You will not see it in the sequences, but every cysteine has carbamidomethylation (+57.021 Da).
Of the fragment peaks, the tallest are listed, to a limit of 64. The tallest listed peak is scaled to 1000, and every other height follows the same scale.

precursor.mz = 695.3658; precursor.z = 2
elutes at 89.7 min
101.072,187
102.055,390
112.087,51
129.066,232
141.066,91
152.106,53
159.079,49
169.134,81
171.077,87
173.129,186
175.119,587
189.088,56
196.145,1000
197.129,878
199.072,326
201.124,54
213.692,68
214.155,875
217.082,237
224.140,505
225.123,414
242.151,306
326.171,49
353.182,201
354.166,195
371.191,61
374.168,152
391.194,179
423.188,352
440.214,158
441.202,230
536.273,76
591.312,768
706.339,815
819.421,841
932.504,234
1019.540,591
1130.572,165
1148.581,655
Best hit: QLESLLDSLSER - 99%
Modified residues: none | Molecular formula: C58H100N16O23 | Theoretical neutral mass: 1388.7147 Da | Precursor error: +1.7 ppm | Matched intensity: 76% | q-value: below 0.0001 | Order taken from the database: Q1-L2, S8-L9, S10-E11
Peaks accounted for:
* 214.155 = a_2
* 819.421 = y_7
* 706.339 = y_6
* 591.312 = y_5
* 1148.581 = y_10
* 1019.540 = y_9
* 175.119 = y_1
* 224.140 = b_2-H2O
* 225.123 = b_2-NH3
* 102.055 = Imm-E
* 199.072 = int(ES-H2O)
* 242.151 = b_2
* 217.082 = int(ES)
* 932.504 = y_8
* 441.202 = b_4-NH3
* 353.182 = b_3-H2O
* 354.166 = b_3-NH3
* 101.072 = a_1
* 173.129 = int(SL-CO)
* 391.194 = y_3
* 1130.572 = y_10-H2O
* 440.214 = b_4-H2O
* 374.168 = y_3-NH3
* 371.191 = b_3
* 189.088 = int(ES-CO)
* 201.124 = int(SL)
* 112.087 = Imm-R-NH3

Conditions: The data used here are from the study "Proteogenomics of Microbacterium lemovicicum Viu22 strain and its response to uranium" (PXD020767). organism=Microbacterium sp. LEw-1055. The sample: strain: Viu22. Peptides were generated by digestion with trypsin. The instrument was Q Exactive HF.